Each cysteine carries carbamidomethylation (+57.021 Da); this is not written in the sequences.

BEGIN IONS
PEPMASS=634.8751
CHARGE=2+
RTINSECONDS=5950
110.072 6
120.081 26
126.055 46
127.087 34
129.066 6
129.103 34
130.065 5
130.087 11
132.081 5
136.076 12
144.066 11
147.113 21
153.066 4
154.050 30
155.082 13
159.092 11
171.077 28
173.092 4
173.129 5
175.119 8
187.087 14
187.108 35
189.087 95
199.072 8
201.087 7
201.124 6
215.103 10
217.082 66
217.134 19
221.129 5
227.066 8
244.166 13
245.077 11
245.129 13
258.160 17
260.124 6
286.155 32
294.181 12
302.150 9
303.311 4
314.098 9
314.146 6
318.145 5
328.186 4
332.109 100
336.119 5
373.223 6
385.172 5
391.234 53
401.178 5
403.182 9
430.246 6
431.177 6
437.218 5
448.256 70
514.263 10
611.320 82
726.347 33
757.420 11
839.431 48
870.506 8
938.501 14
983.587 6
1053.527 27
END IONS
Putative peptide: VWIISGQQLPK
Assignment confidence: 0.90
Lower-ranked matches: none
Share of listed intensity explained: 13%; From protein: 1-phosphatidylinositol 4,5-bisphosphate phosphodiesterase delta-1 (Plcd1, Q8R3B1); Taxon: Mus musculus; Precursor neutral mass: 1267.736 Da; Order not fixed by the main ion series: V1-W2, S5-L9
Peak labels: {"y1": 147.113, "y2": 244.166, "y7": 757.420, "y8": 870.506, "y9": 983.587, "b2": 286.155, "y1-H2O": 129.103, "y1-NH3": 130.087, "a2": 258.160, "immonium W": 159.092}
Further peaks fit a co-eluting peptide: SEDVLDYGPFK (2+), giving b2 217.082, y2 294.181, b3 332.109, y3 391.234, b4 431.177, y4 448.256, y5 611.320, y6 726.347, y7 839.431, y8 938.501, y9 1053.527

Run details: Biological source: Mus musculus. Conditions of this sample: strain: C57BL/6J; material: isolated lung alveolar type 2 cells; genotype: Sftpc I73T knock-in (I73T/CreERT). The protease used was trypsin. How were the spectra acquired? On Q Exactive HF, using HCD.